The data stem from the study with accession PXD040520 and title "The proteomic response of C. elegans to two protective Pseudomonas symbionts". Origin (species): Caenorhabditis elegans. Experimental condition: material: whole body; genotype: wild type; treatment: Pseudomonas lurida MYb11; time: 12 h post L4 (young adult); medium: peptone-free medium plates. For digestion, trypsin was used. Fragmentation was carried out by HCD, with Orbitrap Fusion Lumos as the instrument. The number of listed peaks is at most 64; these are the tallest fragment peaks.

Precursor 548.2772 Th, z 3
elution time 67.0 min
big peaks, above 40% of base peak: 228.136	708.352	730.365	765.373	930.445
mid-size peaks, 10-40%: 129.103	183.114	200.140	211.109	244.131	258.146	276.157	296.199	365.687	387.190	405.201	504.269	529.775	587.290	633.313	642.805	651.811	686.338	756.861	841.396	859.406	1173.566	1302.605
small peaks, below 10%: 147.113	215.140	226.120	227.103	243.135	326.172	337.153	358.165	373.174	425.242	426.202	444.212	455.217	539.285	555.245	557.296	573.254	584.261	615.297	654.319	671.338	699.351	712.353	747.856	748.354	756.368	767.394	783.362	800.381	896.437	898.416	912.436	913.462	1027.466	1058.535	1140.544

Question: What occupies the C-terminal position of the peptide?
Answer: Lysine, written K.

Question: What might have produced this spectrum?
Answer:
  LNIEDKAEPEVEEK	very high

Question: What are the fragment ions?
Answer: 730.365 y6 | 228.136 b2 | 708.352 y12 2+ | 930.445 y8 | 765.373 y13 2+ | 365.687 y6 2+ | 642.805 y11-H2O 2+ | 651.811 y11 2+ | 200.140 a2 | 587.290 y10 2+ | 276.157 y2 | 859.406 y7 | 211.109 b2-NH3 | 504.269 y4 | 756.861 y13-NH3 2+ | 1173.566 y10 | 258.146 y2-H2O | 129.103 y1-H2O | 405.201 y3 | 244.131 int DK | 633.313 y5 | 387.190 y3-H2O | 529.775 y9 2+ | 1302.605 y11 | 841.396 y7-H2O | 767.394 b7-NH3 | 147.113 y1 | 444.212 int EDKA | 455.217 int EPEV | 227.103 int EP | 896.437 b8-NH3 | 584.261 int PEVEE | 1058.535 y9 | 912.436 y8-H2O | 913.462 b8 | 243.135 int IE | 358.165 int IED | 712.353 y6-H2O | 215.140 int IE-CO | 615.297 y5-H2O | 699.351 y12-H2O 2+ | 756.368 y13-H2O 2+ | 373.174 int EDK | 326.172 int PEV

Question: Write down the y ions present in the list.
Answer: y1, y2, y3, y4, y5, y6, y7, y8, y9, y10, y11, y12 and y13.

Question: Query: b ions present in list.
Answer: b2 and b8.